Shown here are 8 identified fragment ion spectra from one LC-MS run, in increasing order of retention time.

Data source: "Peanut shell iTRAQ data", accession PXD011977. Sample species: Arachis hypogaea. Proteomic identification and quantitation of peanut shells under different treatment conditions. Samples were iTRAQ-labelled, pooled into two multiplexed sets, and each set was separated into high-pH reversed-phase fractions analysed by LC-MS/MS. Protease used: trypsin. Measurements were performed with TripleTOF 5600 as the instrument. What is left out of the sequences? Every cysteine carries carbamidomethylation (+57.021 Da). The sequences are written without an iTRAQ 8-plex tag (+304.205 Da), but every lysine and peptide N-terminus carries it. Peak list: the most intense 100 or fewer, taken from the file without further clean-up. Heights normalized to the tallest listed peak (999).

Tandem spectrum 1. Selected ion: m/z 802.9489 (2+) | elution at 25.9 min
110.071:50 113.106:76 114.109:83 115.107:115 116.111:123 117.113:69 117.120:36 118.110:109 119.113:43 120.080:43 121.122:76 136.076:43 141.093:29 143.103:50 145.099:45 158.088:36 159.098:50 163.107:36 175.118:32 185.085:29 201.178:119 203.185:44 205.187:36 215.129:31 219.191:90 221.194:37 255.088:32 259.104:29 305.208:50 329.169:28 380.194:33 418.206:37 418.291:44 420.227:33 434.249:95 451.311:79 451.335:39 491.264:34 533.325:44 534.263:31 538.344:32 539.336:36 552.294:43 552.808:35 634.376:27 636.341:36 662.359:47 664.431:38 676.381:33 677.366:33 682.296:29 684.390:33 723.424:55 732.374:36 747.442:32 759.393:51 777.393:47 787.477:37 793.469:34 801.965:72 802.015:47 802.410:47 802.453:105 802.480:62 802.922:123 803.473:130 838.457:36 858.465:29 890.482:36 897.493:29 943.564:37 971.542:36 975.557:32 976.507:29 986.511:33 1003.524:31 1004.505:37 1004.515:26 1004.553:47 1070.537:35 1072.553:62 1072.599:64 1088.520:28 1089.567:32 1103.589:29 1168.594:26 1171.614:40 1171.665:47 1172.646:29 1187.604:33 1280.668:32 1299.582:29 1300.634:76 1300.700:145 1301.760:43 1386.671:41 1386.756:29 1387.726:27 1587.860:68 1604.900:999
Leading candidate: EVTLNNLVEGGR
Match confidence: good
Alternative assignments: nothing close
Error: -0.2 ppm
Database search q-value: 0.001
Observed mass: 1603.883 Da
Peak identities: 113.11 tag reporter; 114.11 tag reporter; 115.11 tag reporter; 116.11 tag reporter; 117.11 tag reporter; 117.12 tag reporter; 118.11 tag reporter; 119.11 tag reporter; 121.12 tag reporter; 175.12 y1; 418.21 y4; 434.25 b1; 533.33 b2; 634.38 b3; 747.44 b4; 971.54 y9; 975.56 b6; 1072.55 y10; 1171.67 y11; 1604.90 precursor

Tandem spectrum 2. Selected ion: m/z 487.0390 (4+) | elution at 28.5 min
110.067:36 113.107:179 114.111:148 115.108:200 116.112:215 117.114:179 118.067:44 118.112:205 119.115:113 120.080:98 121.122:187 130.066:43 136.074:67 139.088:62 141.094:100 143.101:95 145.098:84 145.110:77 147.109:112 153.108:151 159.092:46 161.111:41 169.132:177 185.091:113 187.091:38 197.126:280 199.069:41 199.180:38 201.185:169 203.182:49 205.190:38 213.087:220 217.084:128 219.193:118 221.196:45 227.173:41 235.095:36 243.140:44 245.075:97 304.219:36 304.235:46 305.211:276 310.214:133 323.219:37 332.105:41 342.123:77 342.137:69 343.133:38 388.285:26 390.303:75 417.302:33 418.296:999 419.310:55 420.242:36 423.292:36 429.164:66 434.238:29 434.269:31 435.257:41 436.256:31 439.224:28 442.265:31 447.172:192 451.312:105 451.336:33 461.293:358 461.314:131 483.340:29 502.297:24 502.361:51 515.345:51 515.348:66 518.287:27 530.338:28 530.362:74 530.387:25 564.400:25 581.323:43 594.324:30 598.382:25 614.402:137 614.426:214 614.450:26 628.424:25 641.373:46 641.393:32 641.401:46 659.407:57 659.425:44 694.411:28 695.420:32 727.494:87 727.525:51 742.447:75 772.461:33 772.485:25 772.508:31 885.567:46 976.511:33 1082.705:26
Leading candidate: IPVILEPKPDES
Match confidence: firm
Alternative assignments: nothing close
Error: -6.4 ppm
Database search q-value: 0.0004
Observed mass: 1944.127 Da
Peak identities: 113.11 tag reporter; 114.11 tag reporter; 115.11 tag reporter; 116.11 tag reporter; 117.11 tag reporter; 118.11 tag reporter; 119.12 tag reporter; 121.12 tag reporter; 217.08 y2-H2O; 235.10 y2; 305.21 intact tag; 310.21 internal-PVI; 332.11 y3-H2O; 390.30 a1; 418.30 b1; 429.16 y4-H2O; 447.17 y4; 515.35 b2; 614.43 b3; 641.39 internal-EPK-H2O; 659.41 internal-EPK; 727.49 b4; 772.49 internal-LEPK; 976.51 y6

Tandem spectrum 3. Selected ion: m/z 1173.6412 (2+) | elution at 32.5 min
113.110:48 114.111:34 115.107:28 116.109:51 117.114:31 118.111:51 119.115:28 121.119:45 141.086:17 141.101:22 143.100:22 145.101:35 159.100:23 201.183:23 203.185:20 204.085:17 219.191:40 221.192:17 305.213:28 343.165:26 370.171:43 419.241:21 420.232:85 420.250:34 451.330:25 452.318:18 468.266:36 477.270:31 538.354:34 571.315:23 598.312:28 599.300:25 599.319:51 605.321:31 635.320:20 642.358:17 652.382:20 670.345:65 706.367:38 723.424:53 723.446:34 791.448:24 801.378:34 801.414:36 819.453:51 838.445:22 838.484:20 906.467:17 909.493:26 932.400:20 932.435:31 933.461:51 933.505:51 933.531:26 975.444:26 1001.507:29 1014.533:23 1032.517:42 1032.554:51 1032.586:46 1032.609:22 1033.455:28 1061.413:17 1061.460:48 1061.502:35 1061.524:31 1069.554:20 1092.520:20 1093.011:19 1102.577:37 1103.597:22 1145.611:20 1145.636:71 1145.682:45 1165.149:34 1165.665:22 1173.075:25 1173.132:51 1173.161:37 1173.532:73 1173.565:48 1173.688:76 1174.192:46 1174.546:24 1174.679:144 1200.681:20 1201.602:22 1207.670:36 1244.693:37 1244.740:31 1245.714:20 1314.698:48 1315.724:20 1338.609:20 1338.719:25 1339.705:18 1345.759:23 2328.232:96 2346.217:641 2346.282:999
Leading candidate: DGQTLNVLVTYDANSK
Match confidence: firm
Alternative assignments: nothing close
Error: -0.4 ppm
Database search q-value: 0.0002
Observed mass: 2345.268 Da
Peak identities: 113.11 tag reporter; 114.11 tag reporter; 115.11 tag reporter; 116.11 tag reporter; 117.11 tag reporter; 118.11 tag reporter; 119.12 tag reporter; 121.12 tag reporter; 420.23 b1; 477.27 b2; 538.35 y2; 605.32 b3; 652.38 y3; 706.37 b4; 723.42 y4; 791.45 a5; 819.45 b5; 838.45 y5; 933.51 b6; 1001.51 y6; 1014.53 b7-H2O; 1032.55 b7; 1102.58 y7; 1145.64 b8; 1165.15 precursor-NH3++; 1244.69 b9; 1314.70 y9; 1345.76 b10

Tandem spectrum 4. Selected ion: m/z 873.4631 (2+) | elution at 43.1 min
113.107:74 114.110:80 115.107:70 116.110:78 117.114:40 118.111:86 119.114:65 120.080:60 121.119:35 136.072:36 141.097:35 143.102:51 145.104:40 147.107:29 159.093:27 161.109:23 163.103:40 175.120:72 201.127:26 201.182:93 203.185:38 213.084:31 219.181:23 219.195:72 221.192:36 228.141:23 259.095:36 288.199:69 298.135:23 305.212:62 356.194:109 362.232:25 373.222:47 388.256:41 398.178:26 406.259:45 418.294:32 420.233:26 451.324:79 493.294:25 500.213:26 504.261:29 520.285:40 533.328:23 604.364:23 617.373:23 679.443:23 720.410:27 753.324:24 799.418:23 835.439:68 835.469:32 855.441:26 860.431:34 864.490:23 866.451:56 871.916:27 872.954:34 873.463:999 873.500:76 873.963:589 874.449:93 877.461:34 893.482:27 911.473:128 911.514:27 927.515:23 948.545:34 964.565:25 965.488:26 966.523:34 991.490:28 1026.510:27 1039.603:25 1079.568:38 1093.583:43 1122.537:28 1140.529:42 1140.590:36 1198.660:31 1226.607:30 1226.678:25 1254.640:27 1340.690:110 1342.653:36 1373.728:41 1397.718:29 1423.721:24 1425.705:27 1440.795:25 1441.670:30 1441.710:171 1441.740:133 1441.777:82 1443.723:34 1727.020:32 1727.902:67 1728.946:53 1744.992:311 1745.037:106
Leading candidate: TSLNDLMFFPTR
Match confidence: firm
Alternative assignments: nothing close
Error: -0.5 ppm
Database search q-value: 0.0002
Observed mass: 1744.912 Da
Peak identities: 113.11 tag reporter; 114.11 tag reporter; 115.11 tag reporter; 116.11 tag reporter; 117.11 tag reporter; 118.11 tag reporter; 119.11 tag reporter; 121.12 tag reporter; 175.12 y1; 305.21 intact tag; 356.19 y3-NH3; 373.22 y3; 406.26 b1; 493.29 b2; 520.29 y4; 720.41 b4; 835.44 b5; 873.46 precursor++; 873.96 precursor++ M+1; 893.48 y7-H2O; 911.47 y7; 948.55 b6; 1026.51 y8; 1079.57 b7; 1122.54 y9-H2O; 1140.53 y9; 1340.69 y11; 1373.73 b9

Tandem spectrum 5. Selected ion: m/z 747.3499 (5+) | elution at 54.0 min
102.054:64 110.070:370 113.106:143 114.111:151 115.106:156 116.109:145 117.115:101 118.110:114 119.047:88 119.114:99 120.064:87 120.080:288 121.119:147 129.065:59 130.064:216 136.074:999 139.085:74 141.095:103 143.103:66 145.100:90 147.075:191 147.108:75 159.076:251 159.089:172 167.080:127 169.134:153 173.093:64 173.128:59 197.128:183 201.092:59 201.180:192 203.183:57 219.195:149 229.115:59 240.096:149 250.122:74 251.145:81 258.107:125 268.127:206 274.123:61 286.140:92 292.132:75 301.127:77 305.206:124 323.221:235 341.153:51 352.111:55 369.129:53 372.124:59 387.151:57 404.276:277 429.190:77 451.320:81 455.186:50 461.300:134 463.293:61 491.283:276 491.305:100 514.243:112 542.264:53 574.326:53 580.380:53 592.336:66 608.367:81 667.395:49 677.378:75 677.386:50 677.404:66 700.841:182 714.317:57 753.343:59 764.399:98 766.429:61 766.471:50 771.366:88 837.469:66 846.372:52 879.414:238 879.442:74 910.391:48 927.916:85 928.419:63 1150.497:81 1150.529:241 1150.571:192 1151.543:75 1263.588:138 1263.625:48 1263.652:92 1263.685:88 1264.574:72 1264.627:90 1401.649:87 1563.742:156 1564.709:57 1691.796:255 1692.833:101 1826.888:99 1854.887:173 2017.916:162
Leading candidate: WTGDDVGDLHYQYYPVVPSTVEQEMAEATGA
Match confidence: good
Alternative assignments: nothing close
Error: -3.0 ppm
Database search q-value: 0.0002
Observed mass: 3731.713 Da
Peak identities: 102.05 imm. E; 110.07 imm. H; 113.11 tag reporter; 114.11 tag reporter; 115.11 tag reporter; 116.11 tag reporter; 117.12 tag reporter; 118.11 tag reporter; 119.11 tag reporter; 121.12 tag reporter; 129.07 y2-H2O; 136.07 imm. Y; 147.08 y2; 159.09 imm. W; 286.14 internal-GDL; 387.15 internal-EQE; 429.19 internal-HYQ; 463.29 a1; 491.28 b1; 574.33 b2-H2O; 592.34 b2; 700.84 b10++; 764.40 b4; 879.41 b5; 927.92 b13++; 928.42 b13++ M+1; 1150.53 b8; 1263.63 b9; 1563.74 b11; 1691.80 b12; 1854.89 b13; 2017.92 b14

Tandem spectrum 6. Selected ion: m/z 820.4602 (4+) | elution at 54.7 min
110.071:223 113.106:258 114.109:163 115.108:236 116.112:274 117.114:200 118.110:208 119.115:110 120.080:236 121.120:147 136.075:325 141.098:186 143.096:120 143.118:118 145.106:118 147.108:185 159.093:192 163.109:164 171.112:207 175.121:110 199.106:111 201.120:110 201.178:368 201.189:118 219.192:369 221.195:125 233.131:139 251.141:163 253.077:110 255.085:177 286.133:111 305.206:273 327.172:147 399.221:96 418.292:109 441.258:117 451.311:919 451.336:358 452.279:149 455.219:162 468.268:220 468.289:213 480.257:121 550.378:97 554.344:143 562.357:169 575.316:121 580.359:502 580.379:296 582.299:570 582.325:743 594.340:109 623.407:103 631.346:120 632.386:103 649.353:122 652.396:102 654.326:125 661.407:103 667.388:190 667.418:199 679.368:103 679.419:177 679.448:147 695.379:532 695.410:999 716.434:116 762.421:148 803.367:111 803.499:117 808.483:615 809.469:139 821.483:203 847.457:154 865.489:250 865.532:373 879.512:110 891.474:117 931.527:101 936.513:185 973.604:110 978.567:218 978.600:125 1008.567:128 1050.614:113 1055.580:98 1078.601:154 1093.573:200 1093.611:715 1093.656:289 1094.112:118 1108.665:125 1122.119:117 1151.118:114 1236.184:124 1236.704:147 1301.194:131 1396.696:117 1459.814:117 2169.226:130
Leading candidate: YNLIGLDPTQQFLLHIATGAEVEK
Match confidence: firm
Alternative assignments: nothing close
Error: -1.7 ppm
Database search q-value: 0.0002
Observed mass: 3277.812 Da
Peak identities: 110.07 imm. H; 113.11 tag reporter; 114.11 tag reporter; 115.11 tag reporter; 116.11 tag reporter; 117.11 tag reporter; 118.11 tag reporter; 119.12 tag reporter; 121.12 tag reporter; 136.08 imm. Y; 399.22 internal-IGLD; 451.31 y1; 455.22 internal-PTQQ; 468.27 b1; 562.36 y2-H2O; 580.36 y2; 582.33 b2; 661.41 y3-H2O; 667.42 a3; 679.42 y3; 695.41 b3; 808.48 b4; 865.49 b5; 879.51 y5; 936.51 y6; 978.60 b6; 1093.61 b7; 1151.12 y18++; 1236.18 b20++; 2169.23 y17-NH3

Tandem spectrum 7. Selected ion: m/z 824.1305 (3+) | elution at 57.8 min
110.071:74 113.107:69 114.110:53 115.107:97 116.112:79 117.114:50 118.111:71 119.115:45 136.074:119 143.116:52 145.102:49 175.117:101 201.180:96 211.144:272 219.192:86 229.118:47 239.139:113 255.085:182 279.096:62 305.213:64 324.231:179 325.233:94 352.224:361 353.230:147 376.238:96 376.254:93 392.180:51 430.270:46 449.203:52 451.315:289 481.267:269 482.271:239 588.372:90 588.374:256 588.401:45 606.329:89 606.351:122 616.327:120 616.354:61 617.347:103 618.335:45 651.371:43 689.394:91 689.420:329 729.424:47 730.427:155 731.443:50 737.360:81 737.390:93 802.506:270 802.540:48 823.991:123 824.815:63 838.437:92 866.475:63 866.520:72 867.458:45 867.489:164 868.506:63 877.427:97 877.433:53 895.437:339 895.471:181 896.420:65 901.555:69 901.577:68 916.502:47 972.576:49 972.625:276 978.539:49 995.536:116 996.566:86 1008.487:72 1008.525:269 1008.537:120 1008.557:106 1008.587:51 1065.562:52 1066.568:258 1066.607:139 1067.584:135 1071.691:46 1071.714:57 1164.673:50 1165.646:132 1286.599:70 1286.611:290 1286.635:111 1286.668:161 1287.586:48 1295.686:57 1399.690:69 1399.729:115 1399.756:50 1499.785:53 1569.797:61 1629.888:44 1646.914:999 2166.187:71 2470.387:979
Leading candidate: ATEMTGIYDLVAVLTHK
Match confidence: firm
Alternative assignments: nothing close
Error: -2.7 ppm
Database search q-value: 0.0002
Observed mass: 2469.370 Da
Peak identities: 110.07 imm. H; 113.11 tag reporter; 114.11 tag reporter; 115.11 tag reporter; 116.11 tag reporter; 117.11 tag reporter; 118.11 tag reporter; 119.12 tag reporter; 136.07 imm. Y; 305.21 intact tag; 376.25 b1; 392.18 internal-IYD; 449.20 internal-GIYD; 451.32 y1; 588.37 y2; 606.35 b3; 689.42 y3; 737.39 b4; 802.51 y4; 838.44 b5; 867.46 a6; 877.43 b6-H2O; 895.44 b6; 901.58 y5; 972.63 y6; 1008.54 b7; 1071.69 y7; 1286.64 b9; 1399.69 b10; 1569.80 b12; 2470.39 precursor

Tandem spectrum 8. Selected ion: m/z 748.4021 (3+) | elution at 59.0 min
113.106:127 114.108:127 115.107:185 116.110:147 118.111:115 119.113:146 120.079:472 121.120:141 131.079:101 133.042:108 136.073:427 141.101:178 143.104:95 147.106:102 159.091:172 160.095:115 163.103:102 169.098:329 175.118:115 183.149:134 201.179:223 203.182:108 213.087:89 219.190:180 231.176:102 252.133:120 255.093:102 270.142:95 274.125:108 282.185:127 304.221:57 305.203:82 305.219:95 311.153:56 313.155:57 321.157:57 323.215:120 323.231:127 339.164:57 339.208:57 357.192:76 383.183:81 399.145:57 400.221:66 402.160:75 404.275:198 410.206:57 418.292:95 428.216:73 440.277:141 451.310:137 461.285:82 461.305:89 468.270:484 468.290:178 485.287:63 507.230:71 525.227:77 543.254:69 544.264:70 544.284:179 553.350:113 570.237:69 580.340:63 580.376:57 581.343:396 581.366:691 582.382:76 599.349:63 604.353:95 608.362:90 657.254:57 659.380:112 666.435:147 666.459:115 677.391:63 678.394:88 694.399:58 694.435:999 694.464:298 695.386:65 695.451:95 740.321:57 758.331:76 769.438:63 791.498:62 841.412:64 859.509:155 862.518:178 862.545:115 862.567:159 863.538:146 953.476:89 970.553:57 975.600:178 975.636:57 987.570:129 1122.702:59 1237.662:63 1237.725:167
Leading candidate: YLLPALFDPATSACSTLV
Match confidence: good
Alternative assignments: nothing close
Error: -0.8 ppm
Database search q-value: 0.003
Observed mass: 2242.184 Da
Peak identities: 113.11 tag reporter; 114.11 tag reporter; 115.11 tag reporter; 116.11 tag reporter; 118.11 tag reporter; 119.11 tag reporter; 121.12 tag reporter; 136.07 imm. Y; 231.18 y2; 428.22 internal-PATSA; 440.28 a1; 468.27 b1; 544.28 internal-PALFD; 581.37 b2; 666.46 a3; 694.44 b3; 791.50 b4; 862.55 b5; 975.60 b6; 1122.70 b7; 1237.73 b8